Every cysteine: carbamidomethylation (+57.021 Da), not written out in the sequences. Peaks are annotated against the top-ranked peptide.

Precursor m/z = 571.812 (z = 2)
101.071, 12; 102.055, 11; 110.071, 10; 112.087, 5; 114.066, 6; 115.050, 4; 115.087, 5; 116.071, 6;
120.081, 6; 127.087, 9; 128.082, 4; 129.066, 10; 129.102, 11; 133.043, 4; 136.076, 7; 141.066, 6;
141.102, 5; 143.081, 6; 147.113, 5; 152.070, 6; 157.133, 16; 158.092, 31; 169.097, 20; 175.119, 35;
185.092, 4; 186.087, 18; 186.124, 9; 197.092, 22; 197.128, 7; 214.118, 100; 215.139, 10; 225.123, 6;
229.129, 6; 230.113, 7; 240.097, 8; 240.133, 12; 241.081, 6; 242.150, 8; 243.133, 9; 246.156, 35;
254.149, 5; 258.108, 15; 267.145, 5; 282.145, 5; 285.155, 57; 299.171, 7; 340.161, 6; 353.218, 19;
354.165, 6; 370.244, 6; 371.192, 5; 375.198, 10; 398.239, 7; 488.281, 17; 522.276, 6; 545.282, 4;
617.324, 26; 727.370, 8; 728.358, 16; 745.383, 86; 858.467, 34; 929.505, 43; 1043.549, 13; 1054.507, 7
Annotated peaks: 175.12 y1+, 246.16 y2+, 375.20 y3+, 488.28 y4+, 617.32 y5+, 745.38 y6+, 858.47 y7+, 929.51 y8+, 1043.55 y9+, 522.28 y9++, 214.12 b2+, 285.16 b3+, 398.24 b4+, 158.09 y1-NH3+, 229.13 y2-NH3+, 727.37 y6-H2O+, 728.36 y6-NH3+, 197.09 b2-NH3+, 267.15 b3-H2O+, 186.12 a2+, 370.24 a4+, 186.09 int. NA, 215.14 int. EL-CO, 225.12 int. EL-H2O, 230.11 int. QE-CO, 240.10 int. QE-H2O, 242.15 int. IQ, 243.13 int. EL, 258.11 int. QE, 299.17 int. NAI, 371.19 int. IQE, 101.07 immonium Q, 102.06 immonium E, 112.09 immonium R-NH3
Peptide call: VNAIQELEAR
P(correct): 99%
Share of listed intensity explained: 76%; Bond coverage: 9 of 9; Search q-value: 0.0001; Measured neutral mass: 1141.609 Da; Order not shown by the fragments: none

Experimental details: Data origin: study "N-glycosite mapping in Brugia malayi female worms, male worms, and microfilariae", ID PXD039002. Sampled organism(s): Brugia malayi. Conditions of this sample: material: whole worms; time: adult male; treatment: PNGase F deglycosylation in 18O water; extract: total tryptic peptides (no enrichment). For digestion, trypsin was used. The experiment used Q Exactive as its mass spectrometer.